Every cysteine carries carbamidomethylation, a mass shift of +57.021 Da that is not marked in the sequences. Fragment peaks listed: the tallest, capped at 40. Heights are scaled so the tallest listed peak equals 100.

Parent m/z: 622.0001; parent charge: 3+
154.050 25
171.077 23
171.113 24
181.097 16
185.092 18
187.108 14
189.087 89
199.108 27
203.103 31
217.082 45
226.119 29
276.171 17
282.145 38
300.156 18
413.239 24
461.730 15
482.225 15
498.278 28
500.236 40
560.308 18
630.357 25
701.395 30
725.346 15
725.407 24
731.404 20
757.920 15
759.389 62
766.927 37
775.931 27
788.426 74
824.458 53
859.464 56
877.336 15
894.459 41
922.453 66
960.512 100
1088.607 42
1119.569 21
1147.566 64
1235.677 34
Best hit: SEPTTLFKTASALRSSAP (confidence 99%)
Mods: none; Formula: C81H134N22O28; Intensity explained: 64%; Backbone bonds with an ion: 11 of 17; From protein: C-C motif chemokine 2 (Ccl2, P10148); Position in protein: 97-114; Taxon: Mus musculus; Neutral mass: 1862.978 Da; Residues whose order the peaks leave open: S1-E2, T5-L6, L13-S16, A17-P18
Annotation:
  171.113 internal PT-CO
  181.097 internal PT-H2O
  185.092 internal TT-H2O
  187.108 y(2)
  189.087 a(2)
  199.108 internal PT
  203.103 internal TT
  217.082 b(2)
  276.171 internal FK
  282.145 internal PTT-H2O
  300.156 internal PTT
  413.239 internal PTTL
  560.308 internal PTTLF
  630.357 y(6)
  701.395 y(7)
  725.407 y(14)^2
  766.927 y(15)-H2O^2
  775.931 y(15)^2
  788.426 y(8)
  824.458 y(16)^2
  859.464 y(9)
  960.512 y(10)
  1088.607 y(11)
  1235.677 y(12)

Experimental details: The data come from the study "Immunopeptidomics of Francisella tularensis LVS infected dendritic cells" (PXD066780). The analysis was done without digesting the sample with a protease. Instrument for these spectra: Q Exactive.